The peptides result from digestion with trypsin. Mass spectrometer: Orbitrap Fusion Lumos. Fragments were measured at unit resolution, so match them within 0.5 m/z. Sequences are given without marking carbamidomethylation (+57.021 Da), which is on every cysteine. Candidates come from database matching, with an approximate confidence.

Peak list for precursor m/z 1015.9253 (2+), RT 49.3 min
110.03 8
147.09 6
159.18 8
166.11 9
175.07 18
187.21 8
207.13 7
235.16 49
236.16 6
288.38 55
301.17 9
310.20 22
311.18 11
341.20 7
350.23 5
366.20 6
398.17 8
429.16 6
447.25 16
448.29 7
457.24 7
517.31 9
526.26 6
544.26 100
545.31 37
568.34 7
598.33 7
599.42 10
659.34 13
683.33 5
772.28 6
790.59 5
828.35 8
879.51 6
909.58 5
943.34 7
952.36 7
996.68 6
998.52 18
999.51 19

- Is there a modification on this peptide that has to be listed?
  Yes. Modification entry: oxidation on M6.

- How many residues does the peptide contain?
  Number of residues: 17.

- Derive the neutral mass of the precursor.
  2029.836 Da = 2 × (m/z − 1.00728).

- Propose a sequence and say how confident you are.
    GEENDM(+15.99)LDDSHIDPHYK [0.99]

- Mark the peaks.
  m/z 110.03: immonium H
m/z 147.09: y1
m/z 159.18: a2
m/z 187.21: b2
m/z 310.20: y2
m/z 429.16: y3-H2O
m/z 447.25: y3
m/z 517.31: a5
m/z 526.26: y4-H2O
m/z 544.26: y4
m/z 545.31: y4 13C
m/z 659.34: y5
m/z 772.28: y6
m/z 909.58: y7

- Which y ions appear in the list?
  y1, y2, y3, y4, y5, y6 and y7.